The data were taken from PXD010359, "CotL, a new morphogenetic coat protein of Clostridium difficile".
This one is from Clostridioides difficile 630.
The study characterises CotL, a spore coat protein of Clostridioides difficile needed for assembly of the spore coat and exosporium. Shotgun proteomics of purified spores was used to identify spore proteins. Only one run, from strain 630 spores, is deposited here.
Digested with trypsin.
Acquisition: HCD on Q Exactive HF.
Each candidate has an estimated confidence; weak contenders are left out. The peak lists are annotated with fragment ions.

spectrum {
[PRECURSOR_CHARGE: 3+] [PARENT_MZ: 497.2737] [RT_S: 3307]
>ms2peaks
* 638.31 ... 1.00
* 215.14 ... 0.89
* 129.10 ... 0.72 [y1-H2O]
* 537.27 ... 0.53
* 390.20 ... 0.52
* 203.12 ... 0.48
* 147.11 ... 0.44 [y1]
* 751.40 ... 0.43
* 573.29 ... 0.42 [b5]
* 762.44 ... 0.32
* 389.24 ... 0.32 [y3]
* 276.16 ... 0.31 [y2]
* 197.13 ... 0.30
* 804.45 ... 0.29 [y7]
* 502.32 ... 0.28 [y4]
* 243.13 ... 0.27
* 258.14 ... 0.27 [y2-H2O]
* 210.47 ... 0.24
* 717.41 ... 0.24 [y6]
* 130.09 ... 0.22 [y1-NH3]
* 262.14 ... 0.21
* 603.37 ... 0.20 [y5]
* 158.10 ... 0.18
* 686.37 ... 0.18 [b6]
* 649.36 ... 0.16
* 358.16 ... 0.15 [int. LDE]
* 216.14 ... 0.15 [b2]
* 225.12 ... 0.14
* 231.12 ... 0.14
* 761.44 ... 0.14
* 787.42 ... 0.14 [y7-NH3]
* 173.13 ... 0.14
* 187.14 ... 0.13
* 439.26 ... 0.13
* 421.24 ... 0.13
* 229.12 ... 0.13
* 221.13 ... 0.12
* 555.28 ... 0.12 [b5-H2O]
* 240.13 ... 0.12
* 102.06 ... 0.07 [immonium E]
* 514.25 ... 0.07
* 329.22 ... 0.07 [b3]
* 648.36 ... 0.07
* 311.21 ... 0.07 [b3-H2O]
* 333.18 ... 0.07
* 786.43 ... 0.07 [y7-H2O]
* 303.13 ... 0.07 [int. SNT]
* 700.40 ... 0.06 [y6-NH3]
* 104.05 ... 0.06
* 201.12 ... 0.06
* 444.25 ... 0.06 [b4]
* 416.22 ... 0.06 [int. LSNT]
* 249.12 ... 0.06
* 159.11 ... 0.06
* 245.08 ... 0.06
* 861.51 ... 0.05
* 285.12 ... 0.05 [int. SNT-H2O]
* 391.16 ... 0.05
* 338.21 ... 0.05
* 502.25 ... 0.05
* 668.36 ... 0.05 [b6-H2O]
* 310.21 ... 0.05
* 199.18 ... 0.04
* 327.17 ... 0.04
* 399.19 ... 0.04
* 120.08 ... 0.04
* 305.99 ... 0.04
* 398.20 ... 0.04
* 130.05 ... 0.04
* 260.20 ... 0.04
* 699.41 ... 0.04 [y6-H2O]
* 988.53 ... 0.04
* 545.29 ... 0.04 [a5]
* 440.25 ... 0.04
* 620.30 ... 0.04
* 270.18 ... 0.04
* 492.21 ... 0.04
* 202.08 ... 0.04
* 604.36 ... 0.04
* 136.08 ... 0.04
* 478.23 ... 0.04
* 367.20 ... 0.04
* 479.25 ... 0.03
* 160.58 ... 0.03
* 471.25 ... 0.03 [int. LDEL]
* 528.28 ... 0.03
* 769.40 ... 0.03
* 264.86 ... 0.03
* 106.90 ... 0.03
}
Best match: SKLDELSNTLIEK
Chance of being right: 99%
Modified residues: none
Explained intensity: 38%
Cleavages seen: 11 of 12
Organism: Clostridioides difficile
Observed mass: 1488.799 Da
Stretches of unproven order: S1-K2